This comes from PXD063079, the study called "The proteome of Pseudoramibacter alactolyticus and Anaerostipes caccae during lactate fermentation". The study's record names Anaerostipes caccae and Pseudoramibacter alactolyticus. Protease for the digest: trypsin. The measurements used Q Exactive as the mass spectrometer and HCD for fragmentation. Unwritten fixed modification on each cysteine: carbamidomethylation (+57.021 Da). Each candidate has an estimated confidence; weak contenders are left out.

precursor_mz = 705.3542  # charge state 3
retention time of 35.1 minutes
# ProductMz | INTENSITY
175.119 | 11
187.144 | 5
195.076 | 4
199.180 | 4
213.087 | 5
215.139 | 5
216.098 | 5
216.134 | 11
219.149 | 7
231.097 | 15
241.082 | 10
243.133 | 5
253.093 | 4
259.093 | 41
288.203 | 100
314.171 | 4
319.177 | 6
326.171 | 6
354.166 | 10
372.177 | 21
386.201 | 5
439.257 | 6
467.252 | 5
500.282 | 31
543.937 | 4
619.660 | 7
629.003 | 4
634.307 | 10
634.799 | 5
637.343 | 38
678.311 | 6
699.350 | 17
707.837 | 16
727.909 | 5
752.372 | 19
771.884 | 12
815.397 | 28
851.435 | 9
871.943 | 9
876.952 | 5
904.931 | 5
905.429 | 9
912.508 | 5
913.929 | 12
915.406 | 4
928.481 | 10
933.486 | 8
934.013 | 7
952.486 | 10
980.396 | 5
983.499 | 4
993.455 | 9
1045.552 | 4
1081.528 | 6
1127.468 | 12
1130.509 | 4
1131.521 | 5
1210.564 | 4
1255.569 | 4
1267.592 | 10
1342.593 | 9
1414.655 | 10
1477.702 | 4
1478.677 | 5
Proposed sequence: EELISKFGEETVDHPDIR
Estimated probability: 99%
PTMs: none
Formula: C92H144N24O33
Precursor mass error: +3.8 ppm
Cleavages seen: 15 of 17
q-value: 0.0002
Protein match: Uncharacterized protein (ANACAC_01344, B0MCQ2)
Organism: Anaerostipes caccae
Residues the ladder does not order: P15-D16
Interpreted peaks: y1 (175.119) | int(PD) (213.087) | int(EL-CO) (215.139) | int(SK) (216.134) | a2 (231.097) | b2-H2O (241.082) | int(EL) (243.133) | int(DH) (253.093) | b2 (259.093) | y2 (288.203) | y5(2+) (319.177) | int(PDI) (326.171) | b3-H2O (354.166) | b3 (372.177) | y3-NH3 (386.201) | b4-H2O (467.252) | y4 (500.282) | y11(2+) (634.307) | y5 (637.343) | parent-H2O(3+) (699.350) | y12(2+) (707.837) | y6 (752.372) | y13(2+) (771.884) | y14(2+) (815.397) | y7 (851.435) | y15(2+) (871.943) | b16-H2O(2+) (904.931) | b16-NH3(2+) (905.429) | b16(2+) (913.929) | y16(2+) (928.481) | y8 (952.486) | y9 (1081.528) | y10 (1210.564) | y11 (1267.592) | y12 (1414.655) | b13 (1477.702)